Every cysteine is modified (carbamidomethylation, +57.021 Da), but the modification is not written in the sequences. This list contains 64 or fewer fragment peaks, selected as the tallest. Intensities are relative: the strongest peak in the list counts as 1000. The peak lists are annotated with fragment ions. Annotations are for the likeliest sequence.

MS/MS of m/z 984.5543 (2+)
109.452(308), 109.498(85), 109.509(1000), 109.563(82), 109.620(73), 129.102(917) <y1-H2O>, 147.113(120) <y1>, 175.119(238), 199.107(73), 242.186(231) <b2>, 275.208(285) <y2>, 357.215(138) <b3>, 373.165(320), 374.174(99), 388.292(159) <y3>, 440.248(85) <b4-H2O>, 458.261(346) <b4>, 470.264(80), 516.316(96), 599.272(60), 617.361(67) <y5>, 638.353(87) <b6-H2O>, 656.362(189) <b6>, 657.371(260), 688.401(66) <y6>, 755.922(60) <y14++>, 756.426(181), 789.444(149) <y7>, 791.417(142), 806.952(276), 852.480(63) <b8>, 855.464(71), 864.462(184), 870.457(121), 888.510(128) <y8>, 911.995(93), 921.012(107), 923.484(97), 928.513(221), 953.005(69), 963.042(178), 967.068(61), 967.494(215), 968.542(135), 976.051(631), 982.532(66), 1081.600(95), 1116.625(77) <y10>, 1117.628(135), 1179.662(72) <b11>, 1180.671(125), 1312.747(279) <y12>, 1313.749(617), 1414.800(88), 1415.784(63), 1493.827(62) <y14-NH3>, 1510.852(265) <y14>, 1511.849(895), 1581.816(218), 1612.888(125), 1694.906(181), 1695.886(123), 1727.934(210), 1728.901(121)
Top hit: LKDTPTPVEVVTANDIKK (99%)
Mods: none; Calculated mass: 1967.0939 Da; Explained intensity: 31%; Cleavages seen: 12 of 17; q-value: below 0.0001; Precursor neutral mass: 1967.094 Da; Stretches of unproven order: L1-K2, P5-T6, P7-V8, E9-V10, N14-D15

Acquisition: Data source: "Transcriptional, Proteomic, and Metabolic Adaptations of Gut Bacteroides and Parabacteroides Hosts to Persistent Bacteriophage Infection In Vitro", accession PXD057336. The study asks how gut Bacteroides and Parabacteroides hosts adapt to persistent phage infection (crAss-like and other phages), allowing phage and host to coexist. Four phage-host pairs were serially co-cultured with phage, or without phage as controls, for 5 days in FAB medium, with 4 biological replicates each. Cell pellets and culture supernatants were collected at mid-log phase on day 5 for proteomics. Enzyme used for proteolysis: trypsin. Instrument used: Orbitrap Exploris 480. Fragmentation used: HCD.